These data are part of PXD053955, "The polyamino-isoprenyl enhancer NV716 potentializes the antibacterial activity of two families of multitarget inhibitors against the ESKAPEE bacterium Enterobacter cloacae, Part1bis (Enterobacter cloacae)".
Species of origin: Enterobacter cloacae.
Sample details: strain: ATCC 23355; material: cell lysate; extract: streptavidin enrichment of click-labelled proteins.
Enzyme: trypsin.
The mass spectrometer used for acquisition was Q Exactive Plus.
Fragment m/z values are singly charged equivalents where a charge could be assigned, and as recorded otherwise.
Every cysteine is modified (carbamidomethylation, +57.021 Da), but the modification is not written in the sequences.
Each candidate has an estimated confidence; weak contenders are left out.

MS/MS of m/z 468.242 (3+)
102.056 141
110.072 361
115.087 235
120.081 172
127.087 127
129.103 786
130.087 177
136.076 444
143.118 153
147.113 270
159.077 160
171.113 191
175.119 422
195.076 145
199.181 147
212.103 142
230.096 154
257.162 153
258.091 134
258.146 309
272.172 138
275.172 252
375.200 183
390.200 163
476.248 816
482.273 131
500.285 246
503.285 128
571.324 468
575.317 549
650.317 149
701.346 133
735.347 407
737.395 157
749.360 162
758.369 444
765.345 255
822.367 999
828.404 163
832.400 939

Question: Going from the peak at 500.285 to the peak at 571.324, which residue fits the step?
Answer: The residue mass of alanine (A) is 71.037, which matches the gap of 71.039.

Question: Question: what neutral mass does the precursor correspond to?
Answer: Evaluating 3 × (m/z − 1.00728) gives 1401.704 Da.

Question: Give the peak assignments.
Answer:
| m/z | ion |
|---|---|
| 175.119 | y1 |
| 375.200 | y3 |
| 476.248 | y4 |
| 575.317 | y5 |
| 735.347 | y6 |
| 832.400 | y7 |
| 500.285 | b5 |
| 571.324 | b6 |
| 828.404 | b8 |
| 482.273 | b5-H2O |
| 102.056 | Imm-E |

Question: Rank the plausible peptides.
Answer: KLGNSAPCVTAER
Match confidence: almost certain, 99%
Alternatives: none in contention

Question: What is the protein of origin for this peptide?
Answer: Glycerol-3-phosphate dehydrogenase (glpA, A0A7H8UEX6), residues 372 to 384.

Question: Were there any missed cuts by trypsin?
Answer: The enzyme failed to cut after K1, giving a count of 1.

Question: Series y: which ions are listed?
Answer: y1, y3, y4, y5, y6 and y7.

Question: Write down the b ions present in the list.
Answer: b5, b6 and b8.